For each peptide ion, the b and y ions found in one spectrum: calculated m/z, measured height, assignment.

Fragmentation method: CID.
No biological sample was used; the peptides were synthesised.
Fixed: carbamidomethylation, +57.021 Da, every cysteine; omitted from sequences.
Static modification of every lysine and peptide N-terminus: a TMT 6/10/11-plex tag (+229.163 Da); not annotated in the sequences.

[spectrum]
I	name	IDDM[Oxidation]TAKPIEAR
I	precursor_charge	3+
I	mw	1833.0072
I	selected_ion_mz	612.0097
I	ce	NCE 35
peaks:
[246.156 44] <y2>
[458.281 19] <b2>
[507.319 12] <y7²⁺>
[573.308 44] <b3>
[585.336 25] <y5>
[625.347 19] <b7²⁺>
[631.360 38] <y9²⁺>
[688.874 19] <y10²⁺>
[794.936 100] <b10²⁺>
[830.455 6] <b11²⁺>

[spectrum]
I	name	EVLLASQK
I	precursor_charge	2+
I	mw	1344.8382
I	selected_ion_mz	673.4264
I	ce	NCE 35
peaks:
[331.705 21] <y4²⁺>
[359.213 64] <b1>
[376.276 38] <y1>
[444.789 2] <y6²⁺>
[458.281 71] <b2>
[504.334 24] <y2>
[571.365 100] <b3>
[591.366 87] <y3>
[662.403 94] <y4>
[684.449 72] <b4>
[755.486 77] <b5>
[775.488 84] <y5>
[842.518 22] <b6>
[888.572 88] <y6>
[970.577 17] <b7>
[987.640 65] <y7>

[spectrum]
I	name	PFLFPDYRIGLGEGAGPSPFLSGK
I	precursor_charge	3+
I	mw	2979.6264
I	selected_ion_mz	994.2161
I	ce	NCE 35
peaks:
[376.276 1] <y1>
[433.297 2] <y2>
[474.291 5] <b2>
[520.329 3] <y3>
[559.824 2] <y9²⁺>
[587.375 9] <b3>
[633.413 3] <y4>
[734.444 11] <b4>
[780.482 1] <y5>
[867.974 6] <b13²⁺>
[877.534 6] <y6>
[896.485 1] <b14²⁺>
[932.004 2] <b15²⁺>
[946.524 33] <b6>
[960.514 2] <b16²⁺>
[964.567 2] <y7>
[1009.041 1] <b17²⁺>
[1018.062 100] <y18²⁺>
[1052.557 2] <b18²⁺>
[1061.619 3] <y8>
[1075.576 1] <y19²⁺>
[1118.641 3] <y9>
[1124.102 11] <y20²⁺>
[1174.617 2] <b20²⁺>
[1189.678 1] <y10>
[1197.636 9] <y21²⁺>
[1246.699 5] <y11>
[1254.178 3] <y22²⁺>
[1327.713 2] <y23²⁺>